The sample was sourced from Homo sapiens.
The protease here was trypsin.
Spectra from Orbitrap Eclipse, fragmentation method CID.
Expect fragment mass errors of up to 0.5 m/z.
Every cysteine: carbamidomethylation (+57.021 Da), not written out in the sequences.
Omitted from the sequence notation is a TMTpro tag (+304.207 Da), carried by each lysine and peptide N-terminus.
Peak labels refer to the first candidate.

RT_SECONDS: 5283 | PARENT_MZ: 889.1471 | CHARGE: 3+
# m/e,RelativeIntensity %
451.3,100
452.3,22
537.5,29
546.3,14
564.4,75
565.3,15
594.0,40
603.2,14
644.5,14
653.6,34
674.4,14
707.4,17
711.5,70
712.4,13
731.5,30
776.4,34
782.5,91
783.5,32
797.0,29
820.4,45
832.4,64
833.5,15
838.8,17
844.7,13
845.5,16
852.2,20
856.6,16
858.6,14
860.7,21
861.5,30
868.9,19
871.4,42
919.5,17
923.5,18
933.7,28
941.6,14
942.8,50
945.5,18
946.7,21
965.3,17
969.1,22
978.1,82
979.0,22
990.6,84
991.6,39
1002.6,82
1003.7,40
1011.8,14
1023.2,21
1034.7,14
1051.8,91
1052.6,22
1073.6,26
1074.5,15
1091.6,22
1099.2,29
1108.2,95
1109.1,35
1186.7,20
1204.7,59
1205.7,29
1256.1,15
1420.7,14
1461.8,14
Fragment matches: 451.3 y1; 564.4 y2; 711.5 y3; 782.5 y4; 945.5 y5; 1002.6 y6; 1461.8 y11; 731.5 y11(2+); 838.8 y13(2+); 923.5 y15(2+); 707.4 b4; 820.4 b5; 990.6 b7; 1091.6 b8; 1204.7 b9; 653.6 b10(2+); 1420.7 b11; 797.0 b13(2+); 832.4 b14(2+); 942.8 b16(2+); 978.1 b17(2+); 1051.8 b18(2+); 1108.2 b19(2+); 1186.7 b9-H2O; 644.5 b10-H2O(2+); 933.7 b16-H2O(2+); 969.1 b17-H2O(2+); 1099.2 b19-H2O(2+); 546.3 y2-H2O or b8(2+); 452.3 y1 13C; 565.3 y2 13C; 712.4 y3 13C; 783.5 y4 13C; 991.6 b7 13C; 1003.7 y6 13C; 1205.7 b9 13C
Match: SEDALGLTITDN[Deamidated]GAGYAFIK
Chance of being right: 0.90
Modified residues: deamidation on N12
Elemental formula: C107[13C]14H191N23[15N]4O39
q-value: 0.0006
From protein: PDZ domain-containing protein GIPC1 (GIPC1, O14908)
Protein positions: 139-158
Organism: Homo sapiens
Order not shown by the fragments: S1-A4, G6-L7, N12-G13